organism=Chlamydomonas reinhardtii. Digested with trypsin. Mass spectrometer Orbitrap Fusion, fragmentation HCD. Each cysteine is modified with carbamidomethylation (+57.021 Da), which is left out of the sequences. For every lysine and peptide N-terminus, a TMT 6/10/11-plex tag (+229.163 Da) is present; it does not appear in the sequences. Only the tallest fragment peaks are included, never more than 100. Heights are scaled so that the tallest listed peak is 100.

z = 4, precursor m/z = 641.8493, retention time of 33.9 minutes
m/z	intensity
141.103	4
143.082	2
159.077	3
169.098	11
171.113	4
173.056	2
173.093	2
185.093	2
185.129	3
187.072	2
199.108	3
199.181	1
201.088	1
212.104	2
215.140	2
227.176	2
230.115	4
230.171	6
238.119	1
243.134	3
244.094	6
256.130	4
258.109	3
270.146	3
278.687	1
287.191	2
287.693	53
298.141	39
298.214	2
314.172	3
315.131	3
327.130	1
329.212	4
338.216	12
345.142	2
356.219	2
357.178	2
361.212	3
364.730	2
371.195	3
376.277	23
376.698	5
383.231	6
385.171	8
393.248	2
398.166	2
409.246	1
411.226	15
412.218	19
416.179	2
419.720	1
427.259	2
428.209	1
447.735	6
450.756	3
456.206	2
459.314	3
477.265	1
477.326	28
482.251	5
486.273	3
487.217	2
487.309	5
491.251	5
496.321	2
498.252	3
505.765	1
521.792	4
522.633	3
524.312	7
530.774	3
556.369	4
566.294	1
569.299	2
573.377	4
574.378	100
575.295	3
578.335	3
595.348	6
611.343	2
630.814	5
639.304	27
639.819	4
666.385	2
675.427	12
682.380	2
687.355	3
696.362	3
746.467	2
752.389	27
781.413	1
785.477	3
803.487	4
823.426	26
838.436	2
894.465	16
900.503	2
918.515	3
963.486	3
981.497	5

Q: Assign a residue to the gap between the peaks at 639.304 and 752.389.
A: For a gap of 113.085, the match is leucine or isoleucine (L/I), with residue mass 113.084.

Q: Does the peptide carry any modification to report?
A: No, there is none to report.

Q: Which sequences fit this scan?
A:
  MYDLAASPAEILAADGATPTK, probability 0.99

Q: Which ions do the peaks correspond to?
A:
574.378: y3
287.693: y3++
298.141: int(PAE)
477.326: y2
752.389: b4
639.304: b3
823.426: b5
376.277: y1
894.465: b6
411.226: int(PAEI)
675.427: y4
338.216: y4++
169.098: int(PA)
385.171: int(SPAE)
524.312: int(PAEIL)
595.348: int(PAEILA)
244.094: int(ADG)
230.171: intact tag
981.497: b7
521.792: y9-H2O++
141.103: int(PA-CO)
803.487: y6
329.212: y4-H2O++
171.113: int(TP-CO)
556.369: y3-H2O
230.115: int(AAS)
256.130: int(ASP)
315.131: int(AADG)
258.109: int(AAD)
361.212: b1
199.108: int(TP)
486.273: y8-H2O++
578.335: y10-H2O++
371.195: int(DLAA)
785.477: y6-H2O
243.134: int(EI)
185.129: int(LA)
963.486: b7-H2O
314.172: int(AEI)
270.146: int(ATP)
450.756: y7-H2O++
918.515: y7
459.314: y2-H2O
159.077: int(AS)
345.142: int(DGAT)
187.072: int(AD)
143.082: int(AA)
227.176: int(IL)
185.093: int(SP)
364.730: y5-H2O++
900.503: y7-H2O
173.093: int(AT)
212.104: int(AAS-H2O)
427.259: int(AEIL)
356.219: int(EIL)
215.140: int(EI-CO)
298.214: int(ILA)
173.056: int(DG)
746.467: y5
199.181: int(IL-CO)
201.088: int(AE)
278.687: y3-H2O++
238.119: int(ASP-H2O)

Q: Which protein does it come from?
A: Uncharacterized protein (CHLRE_09g392867v5, A0A2K3DCH9), residues 2869 to 2889; number of other genes with the same peptide: 1.

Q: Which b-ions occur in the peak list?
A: b1, b3, b4, b5, b6 and b7.